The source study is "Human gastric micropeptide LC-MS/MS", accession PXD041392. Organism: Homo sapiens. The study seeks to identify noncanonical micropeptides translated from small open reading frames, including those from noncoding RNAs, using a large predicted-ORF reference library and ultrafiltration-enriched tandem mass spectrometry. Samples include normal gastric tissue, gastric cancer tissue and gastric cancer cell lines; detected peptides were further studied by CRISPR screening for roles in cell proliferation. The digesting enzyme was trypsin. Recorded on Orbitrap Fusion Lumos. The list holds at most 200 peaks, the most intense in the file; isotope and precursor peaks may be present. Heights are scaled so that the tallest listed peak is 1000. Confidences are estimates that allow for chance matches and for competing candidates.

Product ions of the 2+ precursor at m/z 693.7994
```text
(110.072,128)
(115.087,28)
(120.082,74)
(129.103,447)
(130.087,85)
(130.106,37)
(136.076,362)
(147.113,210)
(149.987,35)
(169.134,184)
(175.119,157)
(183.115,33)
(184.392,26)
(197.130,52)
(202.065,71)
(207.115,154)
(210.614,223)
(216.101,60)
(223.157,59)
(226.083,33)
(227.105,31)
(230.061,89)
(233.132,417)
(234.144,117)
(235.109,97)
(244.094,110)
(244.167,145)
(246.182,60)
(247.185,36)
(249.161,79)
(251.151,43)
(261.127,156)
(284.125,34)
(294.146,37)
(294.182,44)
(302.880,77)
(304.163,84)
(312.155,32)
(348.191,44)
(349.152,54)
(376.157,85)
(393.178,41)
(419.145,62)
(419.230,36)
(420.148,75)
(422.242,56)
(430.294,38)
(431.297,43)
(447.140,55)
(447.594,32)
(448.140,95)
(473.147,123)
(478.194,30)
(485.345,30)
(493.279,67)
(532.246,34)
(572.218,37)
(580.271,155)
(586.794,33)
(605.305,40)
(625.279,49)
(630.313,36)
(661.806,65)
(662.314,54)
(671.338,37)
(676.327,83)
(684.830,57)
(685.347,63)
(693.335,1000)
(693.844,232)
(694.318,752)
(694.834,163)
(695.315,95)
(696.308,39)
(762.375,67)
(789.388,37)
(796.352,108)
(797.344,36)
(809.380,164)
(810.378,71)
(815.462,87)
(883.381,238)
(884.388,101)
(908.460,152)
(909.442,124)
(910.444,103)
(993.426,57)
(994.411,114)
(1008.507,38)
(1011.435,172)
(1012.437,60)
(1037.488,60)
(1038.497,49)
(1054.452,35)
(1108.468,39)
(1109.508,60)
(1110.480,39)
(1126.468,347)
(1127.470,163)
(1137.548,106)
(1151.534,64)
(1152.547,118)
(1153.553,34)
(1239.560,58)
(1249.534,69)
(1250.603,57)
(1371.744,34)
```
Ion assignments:
y1 +R: 175.119
y2 +E: 304.163
y4 +FE: 580.271
y6 +TD: 796.352
y7 +S: 883.381
y8 +Q: 1011.435
y9 +D: 1126.468
y10 +L: 1239.560
b2 +M[Oxidation]L: 261.127
b3 +D: 376.157
y8-H2O: 993.426
y8-NH3: 994.411
y9-H2O: 1108.468
b2-CH4SO: 197.130
b3-CH4SO: 312.155
a2: 233.132
F immonium: 120.082
y7 iso1: 884.388
y8 iso1: 1012.437
y9 iso1: 1127.470
Ranking: {"M[Oxidation]LDQSTDFEER": "99%"}
Modified residues: oxidation on M1
Elemental formula: C56H87N15O24S
Monoisotopic mass: 1385.5769 Da
Precursor error: +5.3 ppm
Cleavages seen: 8 of 10
Species: Homo sapiens
Precursor neutral mass: 1385.584 Da
Order not shown by the fragments: T6-D7, F8-E9
Likely also present: YANEVNSDAGAFK, 2+, precursor 693.32. Ions: y1 147.113, b2 235.109, y2 294.182, b3 349.152, y4 422.242, b4 478.194, y5 493.279, y8 809.380, y10 1037.488, y11 1151.534